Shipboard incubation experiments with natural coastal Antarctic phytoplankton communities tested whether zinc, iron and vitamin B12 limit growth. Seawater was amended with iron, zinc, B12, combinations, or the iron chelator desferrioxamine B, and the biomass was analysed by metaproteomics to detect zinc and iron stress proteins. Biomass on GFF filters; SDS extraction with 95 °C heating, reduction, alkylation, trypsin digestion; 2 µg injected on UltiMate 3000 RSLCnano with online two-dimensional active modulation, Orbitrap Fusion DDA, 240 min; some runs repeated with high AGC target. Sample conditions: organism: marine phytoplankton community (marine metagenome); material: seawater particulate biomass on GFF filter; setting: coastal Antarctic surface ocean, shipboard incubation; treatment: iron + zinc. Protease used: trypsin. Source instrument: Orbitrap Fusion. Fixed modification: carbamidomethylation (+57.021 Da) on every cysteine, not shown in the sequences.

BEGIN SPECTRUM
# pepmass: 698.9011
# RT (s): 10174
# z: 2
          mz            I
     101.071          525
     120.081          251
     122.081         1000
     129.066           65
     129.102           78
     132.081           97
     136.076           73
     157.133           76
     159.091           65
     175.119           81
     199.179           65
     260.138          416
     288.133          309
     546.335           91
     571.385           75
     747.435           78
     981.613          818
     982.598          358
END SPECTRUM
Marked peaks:
y9: 981.61
Imm-Q: 101.07
a2: 260.14
b2: 288.13
y10-H2O^2: 546.34
y1: 175.12
y5: 571.39
Imm-W: 159.09
Best candidate: TWQPAIEAVILR
Est. probability: 0.90
PTMs: none | Elemental formula: C65H105N17O17 | Calculated monoisotopic mass: 1395.7874 Da | Precursor error: +0.2 ppm | Explained intensity: 53% | Cleavages seen: 4 of 11 | Neutral mass: 1395.788 Da | Residues whose order the peaks leave open: T1-W2, P4-E7, A8-L11